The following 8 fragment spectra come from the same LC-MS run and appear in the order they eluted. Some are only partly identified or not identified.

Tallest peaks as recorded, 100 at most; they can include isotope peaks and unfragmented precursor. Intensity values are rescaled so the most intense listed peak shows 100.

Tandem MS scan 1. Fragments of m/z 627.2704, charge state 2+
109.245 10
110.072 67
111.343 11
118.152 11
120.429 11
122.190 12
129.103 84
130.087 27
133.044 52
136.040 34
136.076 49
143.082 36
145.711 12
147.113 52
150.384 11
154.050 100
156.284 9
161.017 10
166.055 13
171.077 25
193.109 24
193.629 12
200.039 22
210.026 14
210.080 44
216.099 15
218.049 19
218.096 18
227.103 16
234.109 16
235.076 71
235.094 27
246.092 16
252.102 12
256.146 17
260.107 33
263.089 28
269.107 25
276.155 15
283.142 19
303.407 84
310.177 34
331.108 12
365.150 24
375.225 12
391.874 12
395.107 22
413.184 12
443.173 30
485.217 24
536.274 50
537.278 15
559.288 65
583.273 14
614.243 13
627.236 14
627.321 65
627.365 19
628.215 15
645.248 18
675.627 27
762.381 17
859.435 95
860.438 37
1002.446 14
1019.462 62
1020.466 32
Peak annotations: 147.113 (y1+), 276.155 (y2+), 375.225 (y3+), 762.381 (y6+), 859.435 (y7+), 1019.462 (y8+), 235.076 (b2+), 395.107 (b3+), 129.103 (y1-H2O+), 130.087 (y1-NH3+), 559.288 (y4-H2O+), 1002.446 (y8-NH3+), 171.077 (b2-CH4SO+), 331.108 (b3-CH4SO+), 283.142 (int PNA), 443.173 (int C[Carbamidomethyl]PNA), 485.217 (int PNAW[Oxidation]), 133.044 (imm C(cam)), 860.438 (y7+ isotope), 1020.466 (y8+ isotope)
Match: SM[Oxidation]C[Carbamidomethyl]PNAW[Oxidation]VEK - likely, 70% or anything else - long shot, 30%

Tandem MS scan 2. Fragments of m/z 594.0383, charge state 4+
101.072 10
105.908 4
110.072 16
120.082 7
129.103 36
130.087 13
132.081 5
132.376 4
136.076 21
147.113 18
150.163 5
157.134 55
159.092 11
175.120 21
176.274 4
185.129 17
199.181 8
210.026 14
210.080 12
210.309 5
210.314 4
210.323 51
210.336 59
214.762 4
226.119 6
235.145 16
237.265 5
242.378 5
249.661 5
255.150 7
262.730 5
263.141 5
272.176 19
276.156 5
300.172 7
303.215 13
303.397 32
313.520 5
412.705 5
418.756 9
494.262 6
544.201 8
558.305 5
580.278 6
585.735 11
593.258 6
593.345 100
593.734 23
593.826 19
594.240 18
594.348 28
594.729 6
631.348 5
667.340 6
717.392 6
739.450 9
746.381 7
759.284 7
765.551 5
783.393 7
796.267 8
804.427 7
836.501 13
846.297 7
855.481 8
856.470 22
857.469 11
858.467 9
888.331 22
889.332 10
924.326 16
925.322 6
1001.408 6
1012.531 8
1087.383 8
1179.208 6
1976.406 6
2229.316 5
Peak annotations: 175.120 (y1+), 303.215 (y2+), 717.392 (y6+), 804.427 (y7+), 1012.531 (y9+), 580.278 (y10++), 185.129 (b2+), 157.134 (a2+), 110.072 (imm H), 136.076 (imm Y)
Match: ALLNNSHYYHM[Oxidation]AHSGDLEKR via the M+1 peak - very likely, 85% or anything else - long shot, 15%

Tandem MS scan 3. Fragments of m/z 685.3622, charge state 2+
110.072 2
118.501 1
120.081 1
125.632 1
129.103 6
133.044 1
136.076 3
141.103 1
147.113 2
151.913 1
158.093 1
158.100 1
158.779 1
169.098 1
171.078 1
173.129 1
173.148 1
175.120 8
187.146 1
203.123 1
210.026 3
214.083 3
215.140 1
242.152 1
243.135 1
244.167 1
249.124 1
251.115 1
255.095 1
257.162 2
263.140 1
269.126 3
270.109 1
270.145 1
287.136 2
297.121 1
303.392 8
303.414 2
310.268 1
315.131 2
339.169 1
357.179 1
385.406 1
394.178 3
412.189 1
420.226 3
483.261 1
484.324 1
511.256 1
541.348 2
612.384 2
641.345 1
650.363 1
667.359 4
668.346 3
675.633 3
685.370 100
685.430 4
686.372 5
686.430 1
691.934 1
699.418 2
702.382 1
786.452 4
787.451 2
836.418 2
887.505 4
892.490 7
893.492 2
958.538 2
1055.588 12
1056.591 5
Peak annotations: 175.120 (y1+), 484.324 (y4+), 541.348 (y5+), 612.384 (y6+), 699.418 (y7+), 786.452 (y8+), 887.505 (y9+), 958.538 (y10+), 1055.588 (y11+), 214.083 (b2+), 315.131 (b3+), 412.189 (b4+), 158.093 (y1-NH3+), 297.121 (b3-H2O+), 394.178 (b4-H2O+), 287.136 (a3+), 270.145 (int TPA), 357.179 (int PATS), 787.451 (y8+ isotope), 1056.591 (y11+ isotope)
Match: [Formyl]-ANTPATSSAGPVLR - very likely, 90%

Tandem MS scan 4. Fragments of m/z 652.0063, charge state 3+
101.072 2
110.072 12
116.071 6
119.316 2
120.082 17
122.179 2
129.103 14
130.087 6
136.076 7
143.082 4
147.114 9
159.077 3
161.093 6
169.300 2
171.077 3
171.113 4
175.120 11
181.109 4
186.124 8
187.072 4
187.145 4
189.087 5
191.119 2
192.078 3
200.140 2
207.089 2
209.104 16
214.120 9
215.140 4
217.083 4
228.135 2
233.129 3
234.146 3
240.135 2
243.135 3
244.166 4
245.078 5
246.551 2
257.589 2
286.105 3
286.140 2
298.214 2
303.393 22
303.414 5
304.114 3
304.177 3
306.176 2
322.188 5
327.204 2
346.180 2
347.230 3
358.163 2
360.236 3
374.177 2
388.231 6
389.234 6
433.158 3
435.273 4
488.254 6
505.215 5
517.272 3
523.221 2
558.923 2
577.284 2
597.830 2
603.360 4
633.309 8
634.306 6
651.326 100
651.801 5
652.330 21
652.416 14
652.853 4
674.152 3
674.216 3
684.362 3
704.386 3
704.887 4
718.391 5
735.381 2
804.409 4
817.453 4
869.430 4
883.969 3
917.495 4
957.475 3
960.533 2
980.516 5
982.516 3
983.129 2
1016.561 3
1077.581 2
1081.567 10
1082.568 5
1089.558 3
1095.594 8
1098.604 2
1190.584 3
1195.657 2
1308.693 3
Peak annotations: 175.120 (y1+), 360.236 (y3+), 603.360 (y5+), 718.391 (y6+), 817.453 (y7+), 980.516 (y8+), 1081.567 (y9+), 597.830 (y10++), 1308.693 (y11+), 704.386 (y12++), 189.087 (b2+), 304.114 (b3+), 433.158 (b4+), 171.077 (b2-H2O+), 286.105 (b3-H2O+), 161.093 (a2+), 136.076 (imm Y), 704.887 (y12++ isotope), 1082.568 (y9+ isotope)
Match: STDEIVNITYVDKDGKR via the M+1 peak - near certain, 99%

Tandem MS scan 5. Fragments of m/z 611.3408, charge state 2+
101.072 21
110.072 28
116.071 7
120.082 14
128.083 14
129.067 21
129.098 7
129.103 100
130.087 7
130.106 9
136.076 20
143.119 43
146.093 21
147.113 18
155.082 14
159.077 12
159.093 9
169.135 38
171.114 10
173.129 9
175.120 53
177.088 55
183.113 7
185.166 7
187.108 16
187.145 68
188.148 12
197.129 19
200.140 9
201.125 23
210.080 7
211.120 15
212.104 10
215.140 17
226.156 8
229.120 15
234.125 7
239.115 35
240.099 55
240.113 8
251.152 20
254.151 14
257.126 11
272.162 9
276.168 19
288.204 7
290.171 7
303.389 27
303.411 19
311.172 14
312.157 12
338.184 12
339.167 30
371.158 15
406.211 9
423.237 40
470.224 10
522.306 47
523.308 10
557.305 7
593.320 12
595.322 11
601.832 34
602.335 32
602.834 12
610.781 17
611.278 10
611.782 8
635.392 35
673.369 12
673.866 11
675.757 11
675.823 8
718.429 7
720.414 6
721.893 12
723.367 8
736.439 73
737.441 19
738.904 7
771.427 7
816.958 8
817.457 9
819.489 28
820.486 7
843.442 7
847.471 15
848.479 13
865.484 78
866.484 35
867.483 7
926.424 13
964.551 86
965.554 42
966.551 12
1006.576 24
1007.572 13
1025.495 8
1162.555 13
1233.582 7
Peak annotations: 175.120 (y1+), 276.168 (y2+), 423.237 (y3+), 522.306 (y4+), 635.392 (y5+), 736.439 (y6+), 865.484 (y7+), 964.551 (y8+), 257.126 (b2+), 406.211 (y3-NH3+), 718.429 (y6-H2O+), 847.471 (y7-H2O+), 239.115 (b2-H2O+), 240.099 (b2-NH3+), 338.184 (b3-H2O+), 339.167 (b3-NH3+), 101.072 (a1+), 601.832 (p-H2O++), 120.082 (imm F), 523.308 (y4+ isotope), 602.335 (p-H2O++ isotope), 602.834 (p-H2O++ 2nd isotope), 737.441 (y6+ isotope), 848.479 (y7-H2O+ isotope), 866.484 (y7+ isotope), 867.483 (y7+ 2nd isotope), 965.554 (y8+ isotope), 966.551 (y8+ 2nd isotope)
Match: QQVETLVFTR via the M+1 peak - near certain, 99%

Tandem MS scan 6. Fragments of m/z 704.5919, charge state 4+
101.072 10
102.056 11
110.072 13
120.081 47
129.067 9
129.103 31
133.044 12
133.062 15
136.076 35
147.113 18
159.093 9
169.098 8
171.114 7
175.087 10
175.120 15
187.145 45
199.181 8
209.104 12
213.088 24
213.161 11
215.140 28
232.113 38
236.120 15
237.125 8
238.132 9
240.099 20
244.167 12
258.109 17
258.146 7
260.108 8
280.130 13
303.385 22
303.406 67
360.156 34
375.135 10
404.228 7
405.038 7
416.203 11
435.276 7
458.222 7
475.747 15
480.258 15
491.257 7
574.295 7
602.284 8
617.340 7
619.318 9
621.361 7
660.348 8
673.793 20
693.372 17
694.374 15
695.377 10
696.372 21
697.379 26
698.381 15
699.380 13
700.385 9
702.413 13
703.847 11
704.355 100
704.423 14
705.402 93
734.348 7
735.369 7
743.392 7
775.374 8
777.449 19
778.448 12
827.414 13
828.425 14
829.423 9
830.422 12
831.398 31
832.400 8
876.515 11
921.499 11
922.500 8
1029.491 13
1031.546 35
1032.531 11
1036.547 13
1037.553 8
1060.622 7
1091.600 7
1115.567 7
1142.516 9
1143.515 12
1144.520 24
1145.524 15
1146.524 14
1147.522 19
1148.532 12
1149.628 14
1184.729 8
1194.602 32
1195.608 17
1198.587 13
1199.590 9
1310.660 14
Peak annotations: 175.120 (y1+), 404.228 (y4+), 491.257 (y5+), 619.318 (y6+), 734.348 (y7+), 831.398 (y8+), 416.203 (y8++), 1144.520 (y11+), 1310.660 (b10+), 602.284 (y6-NH3+), 101.072 (imm Q), 102.056 (imm E), 110.072 (imm H), 120.081 (imm F), 136.076 (imm Y), 159.093 (imm W), 832.400 (y8+ isotope), 1145.524 (y11+ isotope), 1146.524 (y11+ 2nd isotope), 1147.522 (y11+ 3rd isotope)
Match: WHKEPIQEYVPFDPDTPDQSASAR via the M+2 peak - very likely, 90%

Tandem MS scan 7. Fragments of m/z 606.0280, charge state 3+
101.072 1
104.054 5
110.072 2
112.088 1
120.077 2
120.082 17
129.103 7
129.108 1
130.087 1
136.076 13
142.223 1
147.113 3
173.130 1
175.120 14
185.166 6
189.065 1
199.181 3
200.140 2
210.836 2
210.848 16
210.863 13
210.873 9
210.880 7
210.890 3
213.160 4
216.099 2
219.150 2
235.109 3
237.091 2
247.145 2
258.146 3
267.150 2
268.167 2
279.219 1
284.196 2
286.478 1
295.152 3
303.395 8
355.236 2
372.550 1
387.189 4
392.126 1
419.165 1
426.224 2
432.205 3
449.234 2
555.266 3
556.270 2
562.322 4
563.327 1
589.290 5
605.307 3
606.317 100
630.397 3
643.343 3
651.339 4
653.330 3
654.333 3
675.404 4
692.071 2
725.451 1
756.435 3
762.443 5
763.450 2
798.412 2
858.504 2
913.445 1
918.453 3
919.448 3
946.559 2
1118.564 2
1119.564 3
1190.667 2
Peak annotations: 147.113 (y1+), 449.234 (y4+), 562.322 (y5+), 675.404 (y6+), 946.559 (y9+), 200.140 (b2+), 643.343 (b7+), 756.435 (b8+), 129.103 (y1-H2O+), 130.087 (y1-NH3+), 258.146 (y2-NH3+), 432.205 (y4-NH3+), 762.443 (b16-NH3++), 101.072 (imm Q), 563.327 (y5+ isotope)
Match: AKTDGGILIGTLLLSSQK via the M+1 peak - very likely, 90%

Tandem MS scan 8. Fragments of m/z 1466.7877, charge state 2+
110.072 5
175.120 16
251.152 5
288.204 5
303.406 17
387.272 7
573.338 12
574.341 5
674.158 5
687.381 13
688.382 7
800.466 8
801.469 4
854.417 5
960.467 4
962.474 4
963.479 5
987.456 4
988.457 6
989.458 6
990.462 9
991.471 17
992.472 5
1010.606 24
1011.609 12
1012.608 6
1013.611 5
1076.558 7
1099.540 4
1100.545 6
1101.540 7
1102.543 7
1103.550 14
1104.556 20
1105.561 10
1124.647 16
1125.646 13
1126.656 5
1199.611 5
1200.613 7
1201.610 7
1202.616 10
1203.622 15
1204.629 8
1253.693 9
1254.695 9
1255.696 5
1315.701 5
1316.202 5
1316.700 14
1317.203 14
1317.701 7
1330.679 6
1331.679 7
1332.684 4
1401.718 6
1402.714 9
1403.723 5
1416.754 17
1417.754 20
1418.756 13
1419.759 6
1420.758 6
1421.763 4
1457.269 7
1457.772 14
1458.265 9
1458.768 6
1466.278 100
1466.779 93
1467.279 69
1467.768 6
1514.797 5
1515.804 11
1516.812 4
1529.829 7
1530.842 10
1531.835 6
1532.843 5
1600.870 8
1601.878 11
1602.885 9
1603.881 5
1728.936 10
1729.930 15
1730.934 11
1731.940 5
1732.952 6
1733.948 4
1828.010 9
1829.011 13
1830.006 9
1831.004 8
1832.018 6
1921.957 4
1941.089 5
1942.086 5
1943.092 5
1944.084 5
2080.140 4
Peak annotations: 175.120 (y1+), 1315.701 (y22++), 1417.754 (b12+), 1530.842 (b13+), 1601.878 (b14+), 110.072 (imm H), 1316.202 (y22++ isotope), 1316.700 (y22++ 2nd isotope), 1317.203 (y22++ 3rd isotope), 1418.756 (b12+ isotope), 1419.759 (b12+ 2nd isotope), 1420.758 (b12+ 3rd isotope), 1531.835 (b13+ isotope), 1532.843 (b13+ 2nd isotope), 1602.885 (b14+ isotope), 1603.881 (b14+ 2nd isotope)
Match: LGEDLLKMFLQEIATDM[Oxidation]LVEVHGRR via the M+3 peak - toss-up, 55% or anything else - toss-up, 45%

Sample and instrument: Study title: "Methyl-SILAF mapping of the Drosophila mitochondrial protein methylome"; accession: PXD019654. The origin of the sample is Drosophila melanogaster. The digest was prepared with trypsin. MS/MS fragmentation: HCD.